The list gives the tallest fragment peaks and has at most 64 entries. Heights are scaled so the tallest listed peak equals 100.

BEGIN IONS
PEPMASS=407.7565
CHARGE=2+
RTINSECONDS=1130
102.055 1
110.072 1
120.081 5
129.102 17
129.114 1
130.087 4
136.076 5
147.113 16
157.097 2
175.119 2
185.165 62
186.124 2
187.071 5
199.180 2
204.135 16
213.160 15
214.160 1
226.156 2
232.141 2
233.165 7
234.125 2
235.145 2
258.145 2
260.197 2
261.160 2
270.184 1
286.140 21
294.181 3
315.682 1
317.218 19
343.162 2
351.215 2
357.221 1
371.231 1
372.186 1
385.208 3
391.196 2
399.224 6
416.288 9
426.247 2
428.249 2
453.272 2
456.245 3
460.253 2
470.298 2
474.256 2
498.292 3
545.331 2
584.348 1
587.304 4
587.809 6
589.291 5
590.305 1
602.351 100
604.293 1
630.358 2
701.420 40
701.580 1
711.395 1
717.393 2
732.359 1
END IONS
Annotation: 147.113 -> y(1) +K | 204.135 -> y(2) +G | 317.218 -> y(3) +L | 416.288 -> y(4) +V | 545.331 -> y(5) +E | 602.351 -> y(6) +G | 701.420 -> y(7) +V | 351.215 -> y(7)++ | 213.160 -> b(2) +IV | 270.184 -> b(3) +G | 399.224 -> b(4) +E | 498.292 -> b(5) +V | 129.102 -> y(1)-H2O | 130.087 -> y(1)-NH3 | 186.124 -> y(2)-H2O | 185.165 -> a(2) | 371.231 -> a(4) | 470.298 -> a(5) | 157.097 -> int VG | 187.071 -> int GE | 286.140 -> int VGE | 385.208 -> int VGEV | 102.055 -> imm. E
Leading candidate: IVGEVLGK
Certainty: almost certain
Calculated mass: 813.4960 Da; Precursor error: +3.0 ppm; Share of listed intensity explained: 80%; Bond coverage: 7 of 7; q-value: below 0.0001; Taxon: Cellulophaga lytica; Measured neutral mass: 813.498 Da

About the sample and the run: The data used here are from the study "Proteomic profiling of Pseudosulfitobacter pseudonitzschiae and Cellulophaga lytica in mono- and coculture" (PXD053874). Organisms in this study: Cellulophaga lytica and Pseudosulfitobacter pseudonitzschiae. The sample: material: cells from agar colonies; medium: RMAR agar (1.2% agar). Enzyme used for proteolysis: trypsin. The peptide ions were fragmented by HCD; the mass spectrometer was Orbitrap Exploris 480.